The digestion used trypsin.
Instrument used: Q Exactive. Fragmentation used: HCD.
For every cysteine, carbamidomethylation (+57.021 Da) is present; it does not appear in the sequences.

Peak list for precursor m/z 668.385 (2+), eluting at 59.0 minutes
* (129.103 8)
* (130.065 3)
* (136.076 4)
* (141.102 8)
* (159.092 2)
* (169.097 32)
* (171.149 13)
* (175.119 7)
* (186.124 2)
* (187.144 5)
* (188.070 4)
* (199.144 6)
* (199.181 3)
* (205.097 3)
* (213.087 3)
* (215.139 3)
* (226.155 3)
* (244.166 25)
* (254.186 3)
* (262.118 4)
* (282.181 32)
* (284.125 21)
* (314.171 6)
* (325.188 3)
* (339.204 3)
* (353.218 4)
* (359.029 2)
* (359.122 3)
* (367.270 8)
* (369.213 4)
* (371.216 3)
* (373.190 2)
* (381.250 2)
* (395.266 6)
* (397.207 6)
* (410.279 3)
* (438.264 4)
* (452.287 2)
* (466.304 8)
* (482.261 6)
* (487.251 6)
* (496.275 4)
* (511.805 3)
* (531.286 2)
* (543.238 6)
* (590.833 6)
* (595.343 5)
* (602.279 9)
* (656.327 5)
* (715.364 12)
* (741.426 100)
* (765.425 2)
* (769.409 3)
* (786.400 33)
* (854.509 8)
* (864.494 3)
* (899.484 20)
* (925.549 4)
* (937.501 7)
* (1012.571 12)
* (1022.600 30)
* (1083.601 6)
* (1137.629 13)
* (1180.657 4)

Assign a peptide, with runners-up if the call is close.
VVDPAIPLAAVDR
Posterior probability: 0.99

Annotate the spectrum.
171.149 → a(2)
175.119 → y(1)
199.144 → b(2)
282.181 → int PAI
284.125 → int DPA
314.171 → b(3)
353.218 → int PLAA
371.216 → y(7)^2+
395.266 → int AIPL
397.207 → int DPAI
452.287 → int PLAAV
482.261 → b(5)
511.805 → y(10)^2+
531.286 → y(5)
595.343 → b(6)
741.426 → y(7)
854.509 → y(8)
925.549 → y(9)
1022.600 → y(10)
1137.629 → y(11)

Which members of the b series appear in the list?
b2, b3, b5 and b6.